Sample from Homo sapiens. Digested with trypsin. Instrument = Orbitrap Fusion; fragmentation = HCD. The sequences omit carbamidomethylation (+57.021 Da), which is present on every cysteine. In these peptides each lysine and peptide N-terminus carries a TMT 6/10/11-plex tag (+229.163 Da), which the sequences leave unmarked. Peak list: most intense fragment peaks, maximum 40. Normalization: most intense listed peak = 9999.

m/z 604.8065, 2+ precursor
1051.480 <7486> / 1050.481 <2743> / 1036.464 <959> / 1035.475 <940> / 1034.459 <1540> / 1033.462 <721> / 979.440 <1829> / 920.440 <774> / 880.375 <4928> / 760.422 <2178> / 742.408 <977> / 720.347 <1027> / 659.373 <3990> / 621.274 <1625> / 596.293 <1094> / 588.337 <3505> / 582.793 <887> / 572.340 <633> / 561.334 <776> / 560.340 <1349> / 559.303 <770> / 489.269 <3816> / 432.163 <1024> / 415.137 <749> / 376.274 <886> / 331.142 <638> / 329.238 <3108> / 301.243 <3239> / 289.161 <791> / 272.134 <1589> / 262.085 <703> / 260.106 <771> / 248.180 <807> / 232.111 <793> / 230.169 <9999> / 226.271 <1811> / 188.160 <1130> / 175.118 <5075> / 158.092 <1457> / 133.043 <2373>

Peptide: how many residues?
It has 8 residues.

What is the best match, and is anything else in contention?
VCVATCNR
ID confidence: high
Could also be: none

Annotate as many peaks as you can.
133.043 imm C(cam), 158.092 y1-17, 175.118 y1, 230.169 cleaved tag, 232.111 int. CV-28, 260.106 int. CV, 262.085 int. TC, 272.134 y2-17, 289.161 y2, 301.243 a1, 329.238 b1, 331.142 int. CVA, 432.163 y3-17, 489.269 b2, 560.340 a3, 588.337 b3, 596.293 parent-17^2+, 621.274 y5, 659.373 b4, 720.347 y6, 742.408 b5-18, 760.422 b5, 880.375 y7

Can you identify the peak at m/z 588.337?
m/z 588.337 is due to b3, that is, the first 3 residues (VCV), charge 1+.

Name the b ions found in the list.
b1, b2, b3, b4 and b5.

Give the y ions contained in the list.
y1, y2, y5, y6 and y7.